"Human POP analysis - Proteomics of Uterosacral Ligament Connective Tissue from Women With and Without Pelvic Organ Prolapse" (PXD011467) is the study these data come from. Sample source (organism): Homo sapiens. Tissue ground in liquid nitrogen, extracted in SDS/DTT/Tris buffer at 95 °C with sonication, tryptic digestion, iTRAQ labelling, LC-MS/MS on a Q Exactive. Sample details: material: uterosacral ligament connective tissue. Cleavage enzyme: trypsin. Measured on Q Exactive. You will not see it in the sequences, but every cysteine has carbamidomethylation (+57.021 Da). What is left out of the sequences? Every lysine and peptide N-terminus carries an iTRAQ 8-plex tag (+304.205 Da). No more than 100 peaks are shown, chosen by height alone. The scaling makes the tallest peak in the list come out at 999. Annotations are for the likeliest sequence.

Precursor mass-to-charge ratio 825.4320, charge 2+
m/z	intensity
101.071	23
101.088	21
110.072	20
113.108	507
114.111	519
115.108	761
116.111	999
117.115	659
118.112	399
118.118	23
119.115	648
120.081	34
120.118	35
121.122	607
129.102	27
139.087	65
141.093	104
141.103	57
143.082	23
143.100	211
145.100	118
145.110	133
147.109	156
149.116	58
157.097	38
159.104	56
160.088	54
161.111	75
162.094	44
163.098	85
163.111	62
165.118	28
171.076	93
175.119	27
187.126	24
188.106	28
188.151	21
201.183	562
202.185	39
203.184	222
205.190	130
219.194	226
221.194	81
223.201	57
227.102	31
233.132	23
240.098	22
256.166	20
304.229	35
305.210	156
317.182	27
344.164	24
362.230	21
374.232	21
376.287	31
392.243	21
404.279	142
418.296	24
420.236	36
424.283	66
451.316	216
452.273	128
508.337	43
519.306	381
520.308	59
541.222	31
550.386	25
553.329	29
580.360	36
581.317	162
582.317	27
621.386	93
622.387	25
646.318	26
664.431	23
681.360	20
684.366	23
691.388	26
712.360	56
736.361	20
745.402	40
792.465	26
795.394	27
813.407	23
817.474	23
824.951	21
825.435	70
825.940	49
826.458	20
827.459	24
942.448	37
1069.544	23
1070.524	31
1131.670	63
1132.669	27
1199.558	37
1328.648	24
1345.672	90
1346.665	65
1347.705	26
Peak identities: y1 (451.316), y2 (580.360), y6 (1069.544), b1 (452.273), b2 (581.317), b3 (712.360), b4 (813.407), b5 (942.448), b7 (1199.558), y3-NH3 (691.388), b4-H2O (795.394), a1 (424.283), a2 (553.329), a3 (684.366), precursor++ (825.435), imm. Q (101.071), tag ion (305.210), tag reporter (113.108), tag reporter (114.111), tag reporter (115.108), tag reporter (116.111), tag reporter (117.115), tag reporter (118.112), tag reporter (118.118), tag reporter (119.115), tag reporter (120.118), tag reporter (121.122), b2 isotope (582.317), precursor++ isotope (825.940)
First choice: FEMTEQEK
Estimated probability: 0.99
Modifications: only the fixed ones
Formula: C58[13C]14H116N16[15N]2O23S
Monoisotopic mass: 1648.8592 Da
Error: -5.9 ppm
Share of listed intensity explained: 58%
Bond coverage: 7 of 7
Source protein: Sarcolemmal membrane-associated protein (SLMAP, Q14BN4)
Position in protein: 768-775
Taxon: Homo sapiens
Stretches of unproven order: none